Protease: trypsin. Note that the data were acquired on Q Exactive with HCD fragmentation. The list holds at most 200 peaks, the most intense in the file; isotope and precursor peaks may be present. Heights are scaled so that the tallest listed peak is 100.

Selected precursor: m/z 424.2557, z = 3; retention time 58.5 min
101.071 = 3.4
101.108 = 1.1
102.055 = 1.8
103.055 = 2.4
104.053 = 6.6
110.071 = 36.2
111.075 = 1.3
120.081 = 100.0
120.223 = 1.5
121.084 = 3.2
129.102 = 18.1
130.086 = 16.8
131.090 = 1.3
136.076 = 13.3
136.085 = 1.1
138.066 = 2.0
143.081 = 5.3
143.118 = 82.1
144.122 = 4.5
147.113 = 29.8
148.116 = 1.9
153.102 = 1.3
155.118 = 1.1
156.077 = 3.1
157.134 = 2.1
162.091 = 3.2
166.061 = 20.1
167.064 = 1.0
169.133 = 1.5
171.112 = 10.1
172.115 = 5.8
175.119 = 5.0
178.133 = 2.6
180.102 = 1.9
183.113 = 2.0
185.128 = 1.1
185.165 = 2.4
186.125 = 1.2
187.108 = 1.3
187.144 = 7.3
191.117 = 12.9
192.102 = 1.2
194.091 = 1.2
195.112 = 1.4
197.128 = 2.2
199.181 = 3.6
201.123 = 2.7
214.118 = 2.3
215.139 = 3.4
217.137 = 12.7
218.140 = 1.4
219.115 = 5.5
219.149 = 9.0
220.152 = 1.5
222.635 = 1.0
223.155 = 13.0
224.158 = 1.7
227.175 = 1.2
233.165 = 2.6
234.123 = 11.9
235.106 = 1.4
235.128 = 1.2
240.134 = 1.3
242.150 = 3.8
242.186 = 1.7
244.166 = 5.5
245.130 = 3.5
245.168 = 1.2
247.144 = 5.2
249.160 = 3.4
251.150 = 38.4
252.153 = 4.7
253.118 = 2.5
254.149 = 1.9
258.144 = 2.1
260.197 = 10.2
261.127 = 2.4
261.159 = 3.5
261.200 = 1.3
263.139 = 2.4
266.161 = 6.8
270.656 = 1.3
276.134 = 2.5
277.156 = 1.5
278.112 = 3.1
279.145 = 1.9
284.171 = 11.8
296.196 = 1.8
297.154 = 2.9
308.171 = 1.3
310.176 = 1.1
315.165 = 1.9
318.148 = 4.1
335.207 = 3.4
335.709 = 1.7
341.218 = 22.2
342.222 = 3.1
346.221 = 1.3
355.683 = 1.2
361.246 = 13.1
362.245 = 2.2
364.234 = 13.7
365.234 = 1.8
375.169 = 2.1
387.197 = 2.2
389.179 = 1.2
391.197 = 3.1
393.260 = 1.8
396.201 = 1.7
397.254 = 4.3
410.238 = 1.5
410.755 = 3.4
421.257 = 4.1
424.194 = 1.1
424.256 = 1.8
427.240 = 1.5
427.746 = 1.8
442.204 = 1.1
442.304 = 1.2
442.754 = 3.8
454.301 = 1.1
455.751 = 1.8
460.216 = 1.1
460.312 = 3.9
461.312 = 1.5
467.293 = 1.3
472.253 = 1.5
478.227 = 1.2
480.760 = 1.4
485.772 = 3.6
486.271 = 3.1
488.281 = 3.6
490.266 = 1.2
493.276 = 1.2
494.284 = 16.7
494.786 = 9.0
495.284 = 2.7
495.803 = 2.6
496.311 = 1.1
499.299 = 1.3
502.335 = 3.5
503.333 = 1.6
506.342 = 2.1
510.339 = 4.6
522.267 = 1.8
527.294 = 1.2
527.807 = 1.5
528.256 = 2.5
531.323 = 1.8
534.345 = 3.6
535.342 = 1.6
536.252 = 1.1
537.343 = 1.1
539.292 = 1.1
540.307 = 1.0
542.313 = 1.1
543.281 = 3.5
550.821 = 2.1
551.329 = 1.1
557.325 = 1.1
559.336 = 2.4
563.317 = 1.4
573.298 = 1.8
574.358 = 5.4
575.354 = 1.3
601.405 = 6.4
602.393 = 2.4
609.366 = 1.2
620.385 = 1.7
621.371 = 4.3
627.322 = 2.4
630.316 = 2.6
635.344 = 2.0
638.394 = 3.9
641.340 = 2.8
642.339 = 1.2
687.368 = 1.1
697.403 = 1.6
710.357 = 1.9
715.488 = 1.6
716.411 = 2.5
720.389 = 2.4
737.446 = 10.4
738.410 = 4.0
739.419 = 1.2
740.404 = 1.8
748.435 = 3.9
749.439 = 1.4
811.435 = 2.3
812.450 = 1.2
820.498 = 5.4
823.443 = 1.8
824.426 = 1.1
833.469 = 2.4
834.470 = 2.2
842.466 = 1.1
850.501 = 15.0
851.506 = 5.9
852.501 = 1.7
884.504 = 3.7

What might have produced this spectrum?
#1 GIIHLYNVTLK (0.99)

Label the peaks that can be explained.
[(143.118, "a2"), (110.071, "imm H"), (147.113, "y1"), (129.102, "y1-H2O"), (130.086, "y1-NH3"), (494.284, "y8^2"), (850.501, "y7"), (364.234, "internal-IIH"), (136.076, "imm Y"), (361.246, "y3"), (260.197, "y2"), (171.112, "b2"), (494.786, "y8^2 13C"), (851.506, "y7 13C"), (574.358, "y5"), (144.122, "a2 13C"), (421.257, "b4"), (460.312, "y4"), (534.345, "b5"), (485.772, "y8-NH3^2"), (486.271, "y8-NH3^2 13C"), (391.197, "internal-LYN"), (297.154, "internal-NVT-H2O"), (495.284, "y8^2 13C2"), (528.256, "internal-HLYN"), (833.469, "y7-NH3"), (720.389, "y6-NH3"), (811.435, "b7"), (834.470, "y7-NH3 13C"), (362.245, "y3 13C"), (550.821, "y9^2"), (506.342, "a5"), (148.116, "y1 13C"), (315.165, "internal-NVT"), (424.256, "parent^3"), (365.234, "internal-IIH 13C"), (393.260, "a4"), (242.186, "y2-H2O"), (697.403, "b6"), (461.312, "y4 13C"), (261.200, "y2 13C"), (153.102, "b2-H2O"), (111.075, "imm H 13C"), (131.090, "y1-NH3 13C"), (442.304, "y4-H2O"), (478.227, "internal-YNVT"), (527.294, "internal-IHLY"), (490.266, "internal-LYNV"), (101.108, "imm K"), (542.313, "y9-NH3^2"), (557.325, "y5-NH3")]

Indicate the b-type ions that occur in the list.
b2, b4, b5, b6 and b7.